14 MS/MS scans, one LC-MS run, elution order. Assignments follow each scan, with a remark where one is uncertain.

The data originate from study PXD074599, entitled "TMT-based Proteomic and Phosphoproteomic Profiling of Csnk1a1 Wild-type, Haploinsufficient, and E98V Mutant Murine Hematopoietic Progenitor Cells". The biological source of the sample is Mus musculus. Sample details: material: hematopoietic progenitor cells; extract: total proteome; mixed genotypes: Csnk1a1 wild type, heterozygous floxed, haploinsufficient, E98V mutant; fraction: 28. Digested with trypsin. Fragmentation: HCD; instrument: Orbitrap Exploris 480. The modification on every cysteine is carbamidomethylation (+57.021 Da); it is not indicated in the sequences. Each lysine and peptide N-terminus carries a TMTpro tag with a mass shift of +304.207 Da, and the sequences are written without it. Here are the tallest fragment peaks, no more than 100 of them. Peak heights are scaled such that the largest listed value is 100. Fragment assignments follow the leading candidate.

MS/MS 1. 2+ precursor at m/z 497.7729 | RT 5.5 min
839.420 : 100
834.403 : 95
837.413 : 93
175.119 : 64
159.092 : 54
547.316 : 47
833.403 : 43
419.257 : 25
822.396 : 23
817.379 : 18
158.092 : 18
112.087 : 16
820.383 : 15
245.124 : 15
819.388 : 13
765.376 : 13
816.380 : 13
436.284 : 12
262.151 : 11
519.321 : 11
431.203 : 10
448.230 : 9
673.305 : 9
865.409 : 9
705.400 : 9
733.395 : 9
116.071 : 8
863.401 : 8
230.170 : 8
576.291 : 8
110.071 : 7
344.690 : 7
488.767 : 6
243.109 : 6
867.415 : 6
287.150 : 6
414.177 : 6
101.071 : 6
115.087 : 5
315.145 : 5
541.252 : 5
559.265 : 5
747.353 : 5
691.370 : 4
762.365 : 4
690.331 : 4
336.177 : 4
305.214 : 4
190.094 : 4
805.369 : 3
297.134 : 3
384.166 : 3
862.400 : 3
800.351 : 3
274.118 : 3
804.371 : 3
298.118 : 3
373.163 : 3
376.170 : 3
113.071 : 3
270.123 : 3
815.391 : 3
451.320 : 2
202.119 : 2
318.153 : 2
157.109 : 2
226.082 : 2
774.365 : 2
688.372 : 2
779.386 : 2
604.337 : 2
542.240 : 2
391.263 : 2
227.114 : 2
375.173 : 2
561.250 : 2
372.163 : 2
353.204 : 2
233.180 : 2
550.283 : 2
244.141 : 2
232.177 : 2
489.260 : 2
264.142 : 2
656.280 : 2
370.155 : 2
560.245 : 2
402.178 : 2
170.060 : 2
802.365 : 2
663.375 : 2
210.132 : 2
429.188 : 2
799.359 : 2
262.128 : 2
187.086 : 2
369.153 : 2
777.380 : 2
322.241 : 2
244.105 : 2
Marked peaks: none made
Top hit: no reliable match
Observed mass: 993.531 Da

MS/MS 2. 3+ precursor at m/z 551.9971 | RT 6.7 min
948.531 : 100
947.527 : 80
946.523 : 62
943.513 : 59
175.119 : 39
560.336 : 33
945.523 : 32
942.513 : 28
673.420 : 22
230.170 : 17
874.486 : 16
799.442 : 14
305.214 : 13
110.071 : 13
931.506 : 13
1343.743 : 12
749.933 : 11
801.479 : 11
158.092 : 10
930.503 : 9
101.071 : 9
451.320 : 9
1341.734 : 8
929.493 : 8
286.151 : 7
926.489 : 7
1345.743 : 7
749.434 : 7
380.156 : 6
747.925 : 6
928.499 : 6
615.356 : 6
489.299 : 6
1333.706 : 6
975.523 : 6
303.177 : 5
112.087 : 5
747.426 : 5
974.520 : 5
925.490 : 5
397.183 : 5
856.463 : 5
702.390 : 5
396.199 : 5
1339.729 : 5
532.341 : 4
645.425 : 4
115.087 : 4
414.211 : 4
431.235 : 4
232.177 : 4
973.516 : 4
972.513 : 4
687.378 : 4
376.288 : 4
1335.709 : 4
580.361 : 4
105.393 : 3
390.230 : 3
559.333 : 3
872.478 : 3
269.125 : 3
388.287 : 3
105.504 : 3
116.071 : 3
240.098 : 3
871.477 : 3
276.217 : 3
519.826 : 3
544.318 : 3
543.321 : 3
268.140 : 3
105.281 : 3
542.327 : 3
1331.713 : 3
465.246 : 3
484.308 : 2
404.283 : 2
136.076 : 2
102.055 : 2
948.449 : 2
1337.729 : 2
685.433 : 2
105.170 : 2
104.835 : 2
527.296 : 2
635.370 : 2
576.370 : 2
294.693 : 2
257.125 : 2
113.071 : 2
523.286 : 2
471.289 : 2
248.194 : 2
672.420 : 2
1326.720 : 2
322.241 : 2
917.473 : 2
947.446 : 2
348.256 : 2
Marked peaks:
175.119: y1
687.378: y6
917.473: y8
484.308: b3 2+
519.826: b4 2+
576.370: b5 2+
158.092: y1-NH3
286.151: y2-H2O
414.211: y3-H2O
101.071: imm. Q
102.055: imm. E
112.087: imm. R-NH3
305.214: cleaved tag
Top hit: KTEAIAQER
Conf.: 0.55
Observed mass: 1652.969 Da

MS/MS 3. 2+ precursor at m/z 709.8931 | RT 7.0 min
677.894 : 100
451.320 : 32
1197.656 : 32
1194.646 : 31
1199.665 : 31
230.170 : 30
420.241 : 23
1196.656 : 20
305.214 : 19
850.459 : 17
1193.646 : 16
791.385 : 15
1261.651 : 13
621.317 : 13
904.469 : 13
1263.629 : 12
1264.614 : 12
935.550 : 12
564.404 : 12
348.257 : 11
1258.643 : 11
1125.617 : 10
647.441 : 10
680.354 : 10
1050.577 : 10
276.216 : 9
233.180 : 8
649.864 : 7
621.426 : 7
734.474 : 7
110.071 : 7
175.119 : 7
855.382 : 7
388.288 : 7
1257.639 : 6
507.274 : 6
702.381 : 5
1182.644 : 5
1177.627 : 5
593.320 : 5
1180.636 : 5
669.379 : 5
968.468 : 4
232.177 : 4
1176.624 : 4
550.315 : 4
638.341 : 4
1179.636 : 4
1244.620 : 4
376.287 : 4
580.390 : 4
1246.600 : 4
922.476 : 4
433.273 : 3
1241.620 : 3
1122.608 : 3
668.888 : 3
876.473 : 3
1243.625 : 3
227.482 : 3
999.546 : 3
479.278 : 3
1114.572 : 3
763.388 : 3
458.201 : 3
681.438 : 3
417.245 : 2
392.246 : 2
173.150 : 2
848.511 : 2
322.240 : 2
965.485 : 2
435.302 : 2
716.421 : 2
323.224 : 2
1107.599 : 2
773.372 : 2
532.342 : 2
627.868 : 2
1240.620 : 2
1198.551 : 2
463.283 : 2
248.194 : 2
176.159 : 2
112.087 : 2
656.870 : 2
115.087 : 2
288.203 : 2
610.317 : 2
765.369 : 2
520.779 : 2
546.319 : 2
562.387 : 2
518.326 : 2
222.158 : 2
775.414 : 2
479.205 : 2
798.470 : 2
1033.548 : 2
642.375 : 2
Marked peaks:
451.320: y1
564.404: y2
798.470: y4
999.546: y6
420.241: b1
507.274: b2
621.317: b3
855.382: b5
968.468: b6
647.441: y3-CH4SO
734.474: y4-CH4SO
848.511: y5-CH4SO
935.550: y6-CH4SO
791.385: b5-CH4SO
904.469: b6-CH4SO
392.246: a1
479.278: a2
593.320: a3
677.894: precursor-CH4SO 2+
305.214: cleaved tag
Top hit: DSNSM(+15.99)IK
Conf.: 0.55
Observed mass: 1417.772 Da

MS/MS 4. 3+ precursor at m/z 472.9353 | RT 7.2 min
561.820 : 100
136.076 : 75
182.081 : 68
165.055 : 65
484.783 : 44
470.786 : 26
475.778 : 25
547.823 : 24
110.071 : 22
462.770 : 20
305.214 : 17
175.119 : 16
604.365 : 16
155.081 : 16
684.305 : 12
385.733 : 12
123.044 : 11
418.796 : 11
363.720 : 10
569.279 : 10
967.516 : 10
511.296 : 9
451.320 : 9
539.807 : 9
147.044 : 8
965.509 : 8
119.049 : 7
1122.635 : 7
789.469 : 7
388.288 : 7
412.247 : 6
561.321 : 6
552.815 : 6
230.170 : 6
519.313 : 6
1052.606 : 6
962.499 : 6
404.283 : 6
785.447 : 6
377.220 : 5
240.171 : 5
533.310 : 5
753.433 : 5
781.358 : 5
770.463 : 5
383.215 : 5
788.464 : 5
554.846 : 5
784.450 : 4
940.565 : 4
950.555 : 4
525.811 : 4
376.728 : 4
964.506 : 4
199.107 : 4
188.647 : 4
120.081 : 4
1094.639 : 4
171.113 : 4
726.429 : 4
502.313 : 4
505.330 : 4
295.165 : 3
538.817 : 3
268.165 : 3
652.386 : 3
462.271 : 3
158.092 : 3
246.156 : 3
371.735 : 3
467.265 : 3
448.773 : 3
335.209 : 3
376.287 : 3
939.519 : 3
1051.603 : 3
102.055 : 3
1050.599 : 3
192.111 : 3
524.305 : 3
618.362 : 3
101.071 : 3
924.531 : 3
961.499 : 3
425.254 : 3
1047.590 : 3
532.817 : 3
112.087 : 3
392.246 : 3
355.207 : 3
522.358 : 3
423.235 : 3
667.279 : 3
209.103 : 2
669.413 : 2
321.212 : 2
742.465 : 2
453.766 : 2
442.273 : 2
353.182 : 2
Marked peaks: none made
Top hit: none found
Observed mass: 1415.784 Da

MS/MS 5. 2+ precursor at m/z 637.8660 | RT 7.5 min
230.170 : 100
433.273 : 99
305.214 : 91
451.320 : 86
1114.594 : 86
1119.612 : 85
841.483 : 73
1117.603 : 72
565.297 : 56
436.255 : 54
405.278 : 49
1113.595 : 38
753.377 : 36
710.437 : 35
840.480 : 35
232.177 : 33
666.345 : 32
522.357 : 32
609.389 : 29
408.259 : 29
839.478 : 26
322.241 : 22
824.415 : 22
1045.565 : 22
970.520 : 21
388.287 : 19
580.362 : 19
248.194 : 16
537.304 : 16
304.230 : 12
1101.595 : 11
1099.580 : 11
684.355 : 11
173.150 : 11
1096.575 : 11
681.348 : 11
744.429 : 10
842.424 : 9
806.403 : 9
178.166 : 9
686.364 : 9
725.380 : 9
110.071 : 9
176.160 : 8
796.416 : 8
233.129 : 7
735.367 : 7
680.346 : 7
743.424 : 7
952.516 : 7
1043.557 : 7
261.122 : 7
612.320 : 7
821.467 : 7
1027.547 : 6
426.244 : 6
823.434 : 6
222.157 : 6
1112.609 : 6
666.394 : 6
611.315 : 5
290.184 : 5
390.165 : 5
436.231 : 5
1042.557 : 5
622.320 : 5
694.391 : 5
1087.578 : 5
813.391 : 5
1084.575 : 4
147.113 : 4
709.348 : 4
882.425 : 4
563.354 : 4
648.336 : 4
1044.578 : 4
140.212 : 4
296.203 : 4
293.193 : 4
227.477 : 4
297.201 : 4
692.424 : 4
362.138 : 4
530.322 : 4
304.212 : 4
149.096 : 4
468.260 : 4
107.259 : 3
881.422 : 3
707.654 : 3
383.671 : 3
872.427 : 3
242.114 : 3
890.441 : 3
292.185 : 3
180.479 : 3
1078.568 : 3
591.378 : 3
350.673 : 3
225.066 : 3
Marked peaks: none made
Top hit: not identified
Observed mass: 1273.717 Da

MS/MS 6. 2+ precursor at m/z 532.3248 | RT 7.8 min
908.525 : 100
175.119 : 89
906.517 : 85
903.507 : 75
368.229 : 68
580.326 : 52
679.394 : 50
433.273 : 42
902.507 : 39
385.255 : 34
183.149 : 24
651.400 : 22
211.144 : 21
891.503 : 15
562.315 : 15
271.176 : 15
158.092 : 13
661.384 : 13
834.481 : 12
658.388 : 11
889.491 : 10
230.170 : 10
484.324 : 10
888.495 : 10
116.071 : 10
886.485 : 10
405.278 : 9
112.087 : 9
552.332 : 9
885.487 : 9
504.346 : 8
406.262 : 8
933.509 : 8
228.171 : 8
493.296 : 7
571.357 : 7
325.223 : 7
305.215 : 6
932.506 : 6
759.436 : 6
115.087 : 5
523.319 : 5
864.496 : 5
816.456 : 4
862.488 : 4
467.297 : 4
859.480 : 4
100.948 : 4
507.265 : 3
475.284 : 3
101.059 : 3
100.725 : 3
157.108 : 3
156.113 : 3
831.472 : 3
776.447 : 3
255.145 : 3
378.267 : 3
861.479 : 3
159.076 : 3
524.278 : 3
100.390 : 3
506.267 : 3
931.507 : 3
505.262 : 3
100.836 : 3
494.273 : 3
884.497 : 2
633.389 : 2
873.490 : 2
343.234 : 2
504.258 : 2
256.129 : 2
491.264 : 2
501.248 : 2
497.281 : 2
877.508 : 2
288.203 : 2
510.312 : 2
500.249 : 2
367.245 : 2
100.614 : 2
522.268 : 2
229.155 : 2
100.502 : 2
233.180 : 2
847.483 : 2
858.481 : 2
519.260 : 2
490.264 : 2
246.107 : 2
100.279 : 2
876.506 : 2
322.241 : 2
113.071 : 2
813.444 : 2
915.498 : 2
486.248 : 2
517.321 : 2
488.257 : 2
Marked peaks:
175.119: y1
288.203: y2
385.255: y3
484.324: y4
571.357: y5
658.388: y6
406.262: b1
493.296: b2
580.326: b3
679.394: b4
776.447: b5
157.108: y1-H2O
158.092: y1-NH3
271.176: y2-NH3
367.245: y3-H2O
368.229: y3-NH3
467.297: y4-NH3
475.284: b2-H2O
562.315: b3-H2O
661.384: b4-H2O
378.267: a1
552.332: a3
651.400: a4
523.319: precursor-H2O 2+
112.087: imm. R-NH3
305.215: cleaved tag
Top hit: TSSVPLR
Conf.: 0.95
Modified residues: only the fixed ones
Protein: U3 small nucleolar RNA-associated protein 6 homolog (Utp6, Q8VCY6)
Protein positions: 342-348
Species: Mus musculus
Observed mass: 1062.635 Da

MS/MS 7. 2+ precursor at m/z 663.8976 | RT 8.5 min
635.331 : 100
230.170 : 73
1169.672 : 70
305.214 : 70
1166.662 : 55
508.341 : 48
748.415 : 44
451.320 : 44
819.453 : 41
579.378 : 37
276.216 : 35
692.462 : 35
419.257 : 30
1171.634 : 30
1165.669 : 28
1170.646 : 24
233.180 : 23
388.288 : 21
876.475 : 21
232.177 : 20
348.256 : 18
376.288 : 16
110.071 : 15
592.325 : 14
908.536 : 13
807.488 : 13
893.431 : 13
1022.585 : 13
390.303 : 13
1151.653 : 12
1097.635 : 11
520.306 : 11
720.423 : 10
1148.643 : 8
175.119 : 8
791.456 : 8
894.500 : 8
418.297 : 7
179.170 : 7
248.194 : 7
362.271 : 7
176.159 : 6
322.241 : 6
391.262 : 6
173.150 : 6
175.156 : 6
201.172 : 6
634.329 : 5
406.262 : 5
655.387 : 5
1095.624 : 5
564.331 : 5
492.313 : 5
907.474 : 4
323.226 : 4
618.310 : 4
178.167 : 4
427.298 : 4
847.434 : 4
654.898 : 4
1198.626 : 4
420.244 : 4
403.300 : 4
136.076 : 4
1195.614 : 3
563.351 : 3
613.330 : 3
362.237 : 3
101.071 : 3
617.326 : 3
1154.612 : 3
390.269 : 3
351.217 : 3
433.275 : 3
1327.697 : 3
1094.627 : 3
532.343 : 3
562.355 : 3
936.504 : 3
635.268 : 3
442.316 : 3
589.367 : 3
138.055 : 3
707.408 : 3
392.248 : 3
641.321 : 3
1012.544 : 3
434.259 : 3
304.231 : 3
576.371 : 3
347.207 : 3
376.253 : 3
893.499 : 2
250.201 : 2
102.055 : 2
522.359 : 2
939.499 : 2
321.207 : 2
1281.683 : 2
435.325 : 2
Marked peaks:
451.320: y1
508.341: y2
579.378: y3
692.462: y4
807.488: y5
908.536: y6
419.257: b1
520.306: b2
635.331: b3
748.415: b4
819.453: b5
876.475: b6
562.355: y3-NH3
617.326: b3-H2O
618.310: b3-NH3
391.262: a1
492.313: a2
720.423: a4
791.456: a5
654.898: precursor-H2O 2+
655.387: precursor-NH3 2+
305.214: cleaved tag
Top hit: NTDLAGK
Conf.: 0.95
Modified residues: only the fixed ones
Protein: Hematopoietic prostaglandin D synthase (Hpgds, Q9JHF7)
Protein positions: 74-80
Species: Mus musculus
Observed mass: 1325.781 Da

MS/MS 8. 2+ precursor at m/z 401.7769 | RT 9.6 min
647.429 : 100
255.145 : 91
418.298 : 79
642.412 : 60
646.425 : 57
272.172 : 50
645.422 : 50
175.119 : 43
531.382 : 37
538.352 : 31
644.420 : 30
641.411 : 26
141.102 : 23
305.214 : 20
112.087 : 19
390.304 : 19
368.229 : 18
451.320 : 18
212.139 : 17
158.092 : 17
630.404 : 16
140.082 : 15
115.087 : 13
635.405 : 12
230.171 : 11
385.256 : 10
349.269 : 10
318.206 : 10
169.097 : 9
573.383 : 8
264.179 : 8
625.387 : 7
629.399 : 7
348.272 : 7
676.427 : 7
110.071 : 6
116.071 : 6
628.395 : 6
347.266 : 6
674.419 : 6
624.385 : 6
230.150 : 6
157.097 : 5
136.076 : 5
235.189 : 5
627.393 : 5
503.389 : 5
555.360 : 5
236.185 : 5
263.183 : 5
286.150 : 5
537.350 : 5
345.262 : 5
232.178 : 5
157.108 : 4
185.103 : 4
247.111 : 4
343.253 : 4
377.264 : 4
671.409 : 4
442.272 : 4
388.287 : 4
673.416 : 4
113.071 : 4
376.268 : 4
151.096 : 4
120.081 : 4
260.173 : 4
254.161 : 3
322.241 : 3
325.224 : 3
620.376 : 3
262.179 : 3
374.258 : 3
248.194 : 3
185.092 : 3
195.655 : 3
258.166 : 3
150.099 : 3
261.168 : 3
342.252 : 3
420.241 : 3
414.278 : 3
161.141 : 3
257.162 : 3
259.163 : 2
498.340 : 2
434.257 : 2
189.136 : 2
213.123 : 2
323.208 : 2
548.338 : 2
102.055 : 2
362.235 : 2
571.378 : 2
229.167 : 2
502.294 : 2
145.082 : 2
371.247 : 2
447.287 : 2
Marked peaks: none made
Top hit: none found
Observed mass: 801.539 Da

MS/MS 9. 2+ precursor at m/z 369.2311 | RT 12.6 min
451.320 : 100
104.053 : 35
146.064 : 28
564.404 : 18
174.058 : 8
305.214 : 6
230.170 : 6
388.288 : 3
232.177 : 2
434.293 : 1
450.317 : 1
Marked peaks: none made
Top hit: no confident match
Observed mass: 736.448 Da

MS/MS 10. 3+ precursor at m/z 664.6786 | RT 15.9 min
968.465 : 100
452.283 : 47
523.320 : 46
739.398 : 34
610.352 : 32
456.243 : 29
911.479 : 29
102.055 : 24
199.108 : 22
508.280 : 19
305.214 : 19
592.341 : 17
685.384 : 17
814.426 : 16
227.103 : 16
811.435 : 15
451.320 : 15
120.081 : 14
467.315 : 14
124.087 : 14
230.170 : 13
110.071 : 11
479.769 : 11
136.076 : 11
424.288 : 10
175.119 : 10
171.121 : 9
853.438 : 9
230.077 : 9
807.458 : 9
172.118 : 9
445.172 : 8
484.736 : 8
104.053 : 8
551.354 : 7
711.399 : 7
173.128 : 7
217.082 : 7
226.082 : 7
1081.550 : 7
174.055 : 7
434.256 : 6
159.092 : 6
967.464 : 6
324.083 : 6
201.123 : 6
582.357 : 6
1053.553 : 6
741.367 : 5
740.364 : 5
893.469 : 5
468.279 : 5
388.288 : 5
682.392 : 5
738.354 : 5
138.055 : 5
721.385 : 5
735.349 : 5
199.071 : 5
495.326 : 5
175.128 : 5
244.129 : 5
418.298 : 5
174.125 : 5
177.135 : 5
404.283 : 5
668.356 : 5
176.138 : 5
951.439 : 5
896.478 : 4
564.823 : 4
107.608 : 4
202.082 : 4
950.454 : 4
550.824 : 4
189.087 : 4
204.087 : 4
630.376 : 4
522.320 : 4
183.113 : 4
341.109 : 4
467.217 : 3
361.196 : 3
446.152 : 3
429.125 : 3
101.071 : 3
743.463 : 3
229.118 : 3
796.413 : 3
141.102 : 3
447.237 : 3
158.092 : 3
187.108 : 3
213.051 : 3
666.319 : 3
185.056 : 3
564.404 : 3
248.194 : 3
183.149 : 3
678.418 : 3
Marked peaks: none made
Top hit: not identified
Observed mass: 1991.014 Da

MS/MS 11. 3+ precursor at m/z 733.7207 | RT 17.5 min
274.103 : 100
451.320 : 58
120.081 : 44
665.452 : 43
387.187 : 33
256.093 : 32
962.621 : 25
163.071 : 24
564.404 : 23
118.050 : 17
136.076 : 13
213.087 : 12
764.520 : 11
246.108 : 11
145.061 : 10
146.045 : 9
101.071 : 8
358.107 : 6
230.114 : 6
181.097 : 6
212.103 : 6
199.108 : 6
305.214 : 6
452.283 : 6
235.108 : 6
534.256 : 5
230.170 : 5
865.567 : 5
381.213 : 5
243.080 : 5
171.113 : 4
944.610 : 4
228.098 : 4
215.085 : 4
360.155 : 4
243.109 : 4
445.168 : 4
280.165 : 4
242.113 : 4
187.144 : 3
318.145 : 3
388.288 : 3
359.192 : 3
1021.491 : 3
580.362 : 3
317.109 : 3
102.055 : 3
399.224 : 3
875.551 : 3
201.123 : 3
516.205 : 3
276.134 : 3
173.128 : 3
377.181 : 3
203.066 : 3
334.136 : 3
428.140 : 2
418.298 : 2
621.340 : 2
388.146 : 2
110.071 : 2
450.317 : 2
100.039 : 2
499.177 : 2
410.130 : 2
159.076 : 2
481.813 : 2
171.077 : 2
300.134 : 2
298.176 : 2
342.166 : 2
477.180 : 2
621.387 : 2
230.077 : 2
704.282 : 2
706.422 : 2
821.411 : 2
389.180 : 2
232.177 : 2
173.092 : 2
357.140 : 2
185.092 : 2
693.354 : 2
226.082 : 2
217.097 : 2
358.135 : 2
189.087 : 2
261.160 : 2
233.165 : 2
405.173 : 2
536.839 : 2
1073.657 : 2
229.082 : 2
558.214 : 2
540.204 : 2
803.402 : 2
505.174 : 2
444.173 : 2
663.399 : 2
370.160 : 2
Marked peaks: none made
Top hit: not identified
Observed mass: 2198.140 Da

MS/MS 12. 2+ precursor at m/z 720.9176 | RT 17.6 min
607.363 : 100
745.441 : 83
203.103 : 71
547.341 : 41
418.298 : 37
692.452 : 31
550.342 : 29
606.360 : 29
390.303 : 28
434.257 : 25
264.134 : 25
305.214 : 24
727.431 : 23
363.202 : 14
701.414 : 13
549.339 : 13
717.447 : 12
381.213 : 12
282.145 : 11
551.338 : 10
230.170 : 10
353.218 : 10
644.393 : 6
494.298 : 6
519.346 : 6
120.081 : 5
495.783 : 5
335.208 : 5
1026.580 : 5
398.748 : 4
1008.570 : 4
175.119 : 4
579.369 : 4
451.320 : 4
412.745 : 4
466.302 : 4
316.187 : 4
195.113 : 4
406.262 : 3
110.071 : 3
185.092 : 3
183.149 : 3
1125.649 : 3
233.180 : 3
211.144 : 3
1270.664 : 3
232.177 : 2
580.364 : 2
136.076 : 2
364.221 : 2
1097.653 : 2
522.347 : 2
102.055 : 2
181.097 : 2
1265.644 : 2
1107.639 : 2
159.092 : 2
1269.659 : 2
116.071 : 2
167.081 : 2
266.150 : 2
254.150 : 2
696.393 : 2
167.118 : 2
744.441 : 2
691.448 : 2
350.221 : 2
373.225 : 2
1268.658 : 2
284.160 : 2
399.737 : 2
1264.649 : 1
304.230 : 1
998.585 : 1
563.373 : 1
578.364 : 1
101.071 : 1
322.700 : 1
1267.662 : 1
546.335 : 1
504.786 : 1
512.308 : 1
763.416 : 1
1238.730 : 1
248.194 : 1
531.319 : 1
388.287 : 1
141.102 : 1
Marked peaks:
203.103: y2
316.187: y3
696.393: y7
434.257: b1
547.341: b2
644.393: b3
745.441: b4
1026.580: b7
1125.649: b8
1238.730: b9
185.092: y2-H2O
727.431: b4-H2O
1008.570: b7-H2O
1107.639: b8-H2O
406.262: a1
519.346: a2
717.447: a4
998.585: a7
1097.653: a8
264.134: internal-PPS-H2O
266.150: internal-PSV-H2O
282.145: internal-PPS
284.160: internal-PSV
381.213: internal-PPSV
494.298: internal-PPSVL
102.055: imm. E
305.214: cleaved tag
Top hit: ELPTPPSVLPS
Conf.: 0.85
Modified residues: only the fixed ones
Protein: R3H and coiled-coil domain-containing protein 1 (R3hcc1, Q8BSI6)
Protein positions: 478-488
Species: Mus musculus
Observed mass: 1439.821 Da

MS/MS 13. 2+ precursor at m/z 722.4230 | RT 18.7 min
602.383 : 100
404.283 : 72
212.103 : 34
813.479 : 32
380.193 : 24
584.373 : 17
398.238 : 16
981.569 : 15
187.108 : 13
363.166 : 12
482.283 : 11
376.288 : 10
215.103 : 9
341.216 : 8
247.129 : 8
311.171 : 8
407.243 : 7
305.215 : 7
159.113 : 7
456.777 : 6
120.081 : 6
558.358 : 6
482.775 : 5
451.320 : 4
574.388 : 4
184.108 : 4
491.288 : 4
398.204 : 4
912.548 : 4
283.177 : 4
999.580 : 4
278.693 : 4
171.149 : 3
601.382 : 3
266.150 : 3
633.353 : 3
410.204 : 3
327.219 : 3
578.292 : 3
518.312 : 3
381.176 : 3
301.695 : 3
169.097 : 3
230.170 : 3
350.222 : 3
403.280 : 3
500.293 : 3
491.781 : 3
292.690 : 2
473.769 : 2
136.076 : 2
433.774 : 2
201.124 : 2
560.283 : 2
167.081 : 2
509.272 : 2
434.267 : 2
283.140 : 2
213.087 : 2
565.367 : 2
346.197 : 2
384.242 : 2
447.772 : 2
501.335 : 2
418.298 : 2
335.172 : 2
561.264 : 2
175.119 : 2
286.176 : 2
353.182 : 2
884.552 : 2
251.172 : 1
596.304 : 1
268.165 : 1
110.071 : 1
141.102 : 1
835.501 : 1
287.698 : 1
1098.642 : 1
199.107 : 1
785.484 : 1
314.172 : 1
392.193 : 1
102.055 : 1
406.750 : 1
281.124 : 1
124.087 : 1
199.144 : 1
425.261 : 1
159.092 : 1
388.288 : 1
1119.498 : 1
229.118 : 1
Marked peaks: none made
Top hit: no reliable match
Observed mass: 1442.831 Da

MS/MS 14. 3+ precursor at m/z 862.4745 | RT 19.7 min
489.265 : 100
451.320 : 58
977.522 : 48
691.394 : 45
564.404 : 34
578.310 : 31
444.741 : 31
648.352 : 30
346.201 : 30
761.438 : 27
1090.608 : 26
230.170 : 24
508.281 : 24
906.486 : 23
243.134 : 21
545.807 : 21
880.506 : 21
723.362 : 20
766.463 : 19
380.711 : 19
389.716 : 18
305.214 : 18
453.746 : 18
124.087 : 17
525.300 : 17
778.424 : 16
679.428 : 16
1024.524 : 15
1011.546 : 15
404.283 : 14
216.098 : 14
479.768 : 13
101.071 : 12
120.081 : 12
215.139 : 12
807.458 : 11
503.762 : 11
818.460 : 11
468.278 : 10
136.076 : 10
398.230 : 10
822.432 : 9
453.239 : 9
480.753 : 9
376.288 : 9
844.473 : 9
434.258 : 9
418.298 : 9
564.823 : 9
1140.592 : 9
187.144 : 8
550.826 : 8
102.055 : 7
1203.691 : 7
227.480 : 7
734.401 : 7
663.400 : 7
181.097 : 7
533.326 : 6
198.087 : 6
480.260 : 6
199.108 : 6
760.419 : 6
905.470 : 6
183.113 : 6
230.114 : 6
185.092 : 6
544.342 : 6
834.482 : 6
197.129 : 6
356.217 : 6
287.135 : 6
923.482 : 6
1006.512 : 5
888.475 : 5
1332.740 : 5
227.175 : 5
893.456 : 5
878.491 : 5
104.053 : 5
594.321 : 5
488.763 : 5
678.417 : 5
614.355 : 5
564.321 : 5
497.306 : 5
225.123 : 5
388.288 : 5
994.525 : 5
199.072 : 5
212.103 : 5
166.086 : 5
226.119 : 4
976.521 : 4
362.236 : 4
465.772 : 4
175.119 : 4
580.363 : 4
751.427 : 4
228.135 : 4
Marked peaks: none made
Top hit: no confident match
Observed mass: 2584.402 Da